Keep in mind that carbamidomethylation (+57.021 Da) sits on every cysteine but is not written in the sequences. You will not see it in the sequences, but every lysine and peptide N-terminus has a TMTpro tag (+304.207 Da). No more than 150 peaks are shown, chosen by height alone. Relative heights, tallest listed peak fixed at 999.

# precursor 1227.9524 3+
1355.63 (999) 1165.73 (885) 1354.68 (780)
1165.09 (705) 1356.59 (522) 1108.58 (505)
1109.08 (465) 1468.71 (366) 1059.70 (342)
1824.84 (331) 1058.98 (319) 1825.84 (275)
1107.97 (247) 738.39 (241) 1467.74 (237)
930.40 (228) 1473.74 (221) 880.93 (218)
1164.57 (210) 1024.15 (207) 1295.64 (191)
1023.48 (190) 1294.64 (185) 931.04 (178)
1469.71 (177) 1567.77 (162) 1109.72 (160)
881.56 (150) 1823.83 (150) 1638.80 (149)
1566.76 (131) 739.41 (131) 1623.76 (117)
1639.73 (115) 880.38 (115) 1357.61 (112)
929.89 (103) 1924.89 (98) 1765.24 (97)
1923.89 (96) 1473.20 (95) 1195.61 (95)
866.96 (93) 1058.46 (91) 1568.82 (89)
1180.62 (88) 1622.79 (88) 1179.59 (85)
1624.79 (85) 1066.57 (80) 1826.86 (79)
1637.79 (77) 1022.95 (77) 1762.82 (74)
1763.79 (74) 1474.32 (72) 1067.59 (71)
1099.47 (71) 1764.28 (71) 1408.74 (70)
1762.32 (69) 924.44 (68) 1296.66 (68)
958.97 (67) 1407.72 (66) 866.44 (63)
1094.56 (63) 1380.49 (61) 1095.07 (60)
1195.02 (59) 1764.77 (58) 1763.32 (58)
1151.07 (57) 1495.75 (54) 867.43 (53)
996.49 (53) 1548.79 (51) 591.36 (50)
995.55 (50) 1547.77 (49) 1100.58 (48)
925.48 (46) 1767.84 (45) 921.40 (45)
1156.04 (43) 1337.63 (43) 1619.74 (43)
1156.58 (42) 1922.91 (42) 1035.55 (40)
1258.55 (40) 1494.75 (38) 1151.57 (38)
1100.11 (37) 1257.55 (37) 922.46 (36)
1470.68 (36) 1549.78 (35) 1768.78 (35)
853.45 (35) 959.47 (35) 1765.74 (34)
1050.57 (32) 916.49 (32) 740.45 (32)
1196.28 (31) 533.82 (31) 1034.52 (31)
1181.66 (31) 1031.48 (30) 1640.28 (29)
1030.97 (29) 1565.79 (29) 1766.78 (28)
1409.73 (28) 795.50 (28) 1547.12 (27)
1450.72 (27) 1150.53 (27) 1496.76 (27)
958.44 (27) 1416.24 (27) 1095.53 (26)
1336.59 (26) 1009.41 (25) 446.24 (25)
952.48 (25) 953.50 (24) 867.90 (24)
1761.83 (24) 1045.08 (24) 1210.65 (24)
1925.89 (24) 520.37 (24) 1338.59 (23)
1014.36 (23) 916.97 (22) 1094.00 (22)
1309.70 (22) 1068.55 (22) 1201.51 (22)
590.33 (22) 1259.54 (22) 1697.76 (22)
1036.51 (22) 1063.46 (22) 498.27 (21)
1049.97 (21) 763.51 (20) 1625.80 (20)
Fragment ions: y4 (446.24), y7 (853.45), y8 (952.48), y9 (1099.47), y11 (1257.55), y12 (1354.68), y13 (1467.74), y14 (1566.76), y15 (1637.79), y17 (1823.83), y18 (1922.91), y21++ (1094.56), y32++ (1638.80), b2 (520.37), b3 (591.36), b5 (795.50), b6 (924.44), b7 (995.55), b8 (1066.57), b9 (1179.59), b10 (1294.64), b11 (1407.72), b12 (1494.75), b13 (1565.79), b14 (1622.79), b15++ (880.93), b16++ (930.40), b18++ (1023.48), b19++ (1058.46), b20++ (1107.97), b21++ (1165.09), y12-NH3 (1337.63), y13-NH3 (1450.72), y6 or b4 (738.39), y29++ or b27++ (1473.20), b6 iso1 (925.48), y12-NH3 iso1 (1338.59), b11 iso1 (1408.74)
Candidate peptides:
  TNAFGEAAIDLSAGHVGEAVLPGTFVDYESSPR (firm, 99%)
Formula: C157[13C]7H250N40[15N]2O54 | Calculated mass: 3680.8283 Da | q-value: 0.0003 | Residues the ladder does not order: F4-G5, G17-E18, G23-T24, D27-E29, S30-R33

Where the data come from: Derived from Streptomyces formicae. The sample: material: whole-cell biomass; medium: SFM agar; time: 5 days growth. enzyme=trypsin. Setup: Orbitrap Eclipse, CID. The fragment scans are low resolution (about ±0.5 m/z).